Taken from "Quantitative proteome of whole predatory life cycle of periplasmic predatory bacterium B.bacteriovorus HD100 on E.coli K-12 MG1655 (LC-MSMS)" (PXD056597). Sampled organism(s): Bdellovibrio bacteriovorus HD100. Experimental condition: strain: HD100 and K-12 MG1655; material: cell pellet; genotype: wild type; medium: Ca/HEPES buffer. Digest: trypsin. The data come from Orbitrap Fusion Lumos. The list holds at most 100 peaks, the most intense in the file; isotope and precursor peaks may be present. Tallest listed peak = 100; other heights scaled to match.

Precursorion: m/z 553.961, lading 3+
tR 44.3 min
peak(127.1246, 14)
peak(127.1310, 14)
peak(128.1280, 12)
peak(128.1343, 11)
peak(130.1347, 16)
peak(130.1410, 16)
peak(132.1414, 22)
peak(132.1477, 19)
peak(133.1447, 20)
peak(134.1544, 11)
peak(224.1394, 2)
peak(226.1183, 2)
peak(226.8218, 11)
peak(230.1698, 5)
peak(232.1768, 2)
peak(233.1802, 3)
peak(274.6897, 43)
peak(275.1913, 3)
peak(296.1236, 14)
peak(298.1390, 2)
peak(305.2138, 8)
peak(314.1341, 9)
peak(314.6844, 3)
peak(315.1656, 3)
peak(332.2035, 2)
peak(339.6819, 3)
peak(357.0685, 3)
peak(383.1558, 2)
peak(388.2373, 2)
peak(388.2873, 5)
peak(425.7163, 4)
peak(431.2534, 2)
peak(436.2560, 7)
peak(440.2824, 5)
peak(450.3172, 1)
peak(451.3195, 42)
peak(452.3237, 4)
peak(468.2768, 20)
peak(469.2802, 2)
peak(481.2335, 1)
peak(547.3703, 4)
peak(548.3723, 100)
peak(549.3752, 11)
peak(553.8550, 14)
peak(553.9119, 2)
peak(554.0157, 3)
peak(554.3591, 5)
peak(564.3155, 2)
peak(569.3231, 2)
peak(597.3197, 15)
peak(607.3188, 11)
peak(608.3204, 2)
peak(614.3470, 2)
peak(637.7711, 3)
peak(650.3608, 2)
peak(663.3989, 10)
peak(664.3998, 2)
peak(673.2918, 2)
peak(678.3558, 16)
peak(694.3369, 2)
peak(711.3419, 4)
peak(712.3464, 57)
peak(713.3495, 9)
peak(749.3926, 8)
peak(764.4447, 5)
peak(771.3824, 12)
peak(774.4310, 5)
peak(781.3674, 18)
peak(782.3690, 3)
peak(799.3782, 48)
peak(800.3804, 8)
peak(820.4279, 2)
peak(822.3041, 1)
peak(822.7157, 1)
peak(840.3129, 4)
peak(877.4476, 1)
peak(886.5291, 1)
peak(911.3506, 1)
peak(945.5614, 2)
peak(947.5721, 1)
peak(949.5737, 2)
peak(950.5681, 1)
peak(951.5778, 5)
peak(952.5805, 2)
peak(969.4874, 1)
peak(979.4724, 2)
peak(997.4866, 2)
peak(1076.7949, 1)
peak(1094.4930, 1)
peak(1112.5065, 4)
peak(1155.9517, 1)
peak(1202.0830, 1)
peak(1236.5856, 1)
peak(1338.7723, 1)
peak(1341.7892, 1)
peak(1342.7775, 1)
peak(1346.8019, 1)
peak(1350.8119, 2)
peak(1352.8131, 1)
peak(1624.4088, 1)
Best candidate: (+304.21)-YEDSPTDPK(+304.21) (confidence 99%)
Formula: C61[13C]14H116N12[15N]4O25 | Intensity explained: 78% | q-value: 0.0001 | Protein: Similar to cell wall-associated protein wapA (Bd0109, Q6MRH5) | Precursor neutral mass: 1658.861 Da
Assignments:
y2: 548.3723
b3: 712.3464
b4: 799.3782
y2²⁺: 274.6897
y1: 451.3195
reporter ion: 132.1414
reporter ion: 133.1447
b1: 468.2768
reporter ion: 132.1477
b4-H2O: 781.3674
reporter ion: 130.1410
reporter ion: 130.1347
b2: 597.3197
reporter ion: 127.1246
reporter ion: 127.1310
int. PTD-H2O: 296.1236
reporter ion: 128.1280
a4: 771.3824
y2 M+1: 549.3752
reporter ion: 134.1544
reporter ion: 128.1343
y3: 663.3989
int. PTD: 314.1341
b3 M+1: 713.3495
whole tag: 305.2138
b4 M+1: 800.3804
y4: 764.4447
a1: 440.2824
b7: 1112.5065
y1 M+1: 452.3237
b4-H2O M+1: 782.3690
y2²⁺ M+1: 275.1913
y5²⁺: 431.2534
b6: 997.4866
y3²⁺: 332.2035
a2: 569.3231
b3-H2O: 694.3369
y3 M+1: 664.3998
b1 M+1: 469.2802
b6-H2O: 979.4724
b7-H2O: 1094.4930
a6: 969.4874